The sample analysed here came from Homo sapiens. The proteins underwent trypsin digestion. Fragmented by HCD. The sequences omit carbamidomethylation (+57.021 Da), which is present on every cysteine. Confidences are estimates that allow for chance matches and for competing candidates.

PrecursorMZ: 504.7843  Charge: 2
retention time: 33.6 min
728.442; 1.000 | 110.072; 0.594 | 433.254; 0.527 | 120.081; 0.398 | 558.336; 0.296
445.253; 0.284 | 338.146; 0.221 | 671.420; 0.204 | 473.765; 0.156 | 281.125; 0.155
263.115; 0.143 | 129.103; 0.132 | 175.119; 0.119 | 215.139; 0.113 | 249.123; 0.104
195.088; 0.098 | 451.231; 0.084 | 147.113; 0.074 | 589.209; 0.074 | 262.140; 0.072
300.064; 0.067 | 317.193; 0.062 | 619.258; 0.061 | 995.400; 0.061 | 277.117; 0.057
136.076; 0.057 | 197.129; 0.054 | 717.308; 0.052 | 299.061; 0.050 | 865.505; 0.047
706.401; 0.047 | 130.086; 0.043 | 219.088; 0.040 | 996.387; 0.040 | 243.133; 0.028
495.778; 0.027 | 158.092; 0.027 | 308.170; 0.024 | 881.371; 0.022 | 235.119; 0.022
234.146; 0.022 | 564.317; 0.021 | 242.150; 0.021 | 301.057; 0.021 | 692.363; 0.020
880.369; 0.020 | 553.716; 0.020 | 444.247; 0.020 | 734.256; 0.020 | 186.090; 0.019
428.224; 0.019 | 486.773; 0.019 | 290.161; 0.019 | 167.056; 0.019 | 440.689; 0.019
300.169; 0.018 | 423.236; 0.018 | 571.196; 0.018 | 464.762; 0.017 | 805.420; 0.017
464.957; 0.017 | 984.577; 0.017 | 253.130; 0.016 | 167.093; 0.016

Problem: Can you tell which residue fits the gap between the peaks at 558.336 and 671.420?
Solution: The two peaks differ by 113.084; this matches leucine or isoleucine (L/I), residue mass 113.084.

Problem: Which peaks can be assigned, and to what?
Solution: 110.072: Imm-H; 158.092: y1-NH3; 167.093: internal HG-CO; 175.119: y1; 195.088: internal HG; 242.150: internal LQ; 253.130: a2; 263.115: b2-H2O; 281.125: b2; 300.169: y3-NH3; 308.170: internal HGL; 317.193: y3; 338.146: b3; 423.236: a4; 428.224: y4-NH3; 433.254: y8²⁺; 445.253: y4; 451.231: b4; 495.778: precursor-H2O²⁺; 558.336: y5; 564.317: b5; 671.420: y6; 728.442: y7; 865.505: y8

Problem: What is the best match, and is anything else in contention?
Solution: (+42.01)-THGLLQAAR, probability 99%

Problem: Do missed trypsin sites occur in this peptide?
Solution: None were missed.

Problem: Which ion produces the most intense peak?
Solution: The m/z 728.442 peak is y7, meaning the last 7 residues (GLLQAAR), charge 1+.

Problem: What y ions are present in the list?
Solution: y1, y3, y4, y5, y6, y7 and y8.

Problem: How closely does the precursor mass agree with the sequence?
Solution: The theoretical m/z is 504.7829, which gives an error of +2.8 ppm.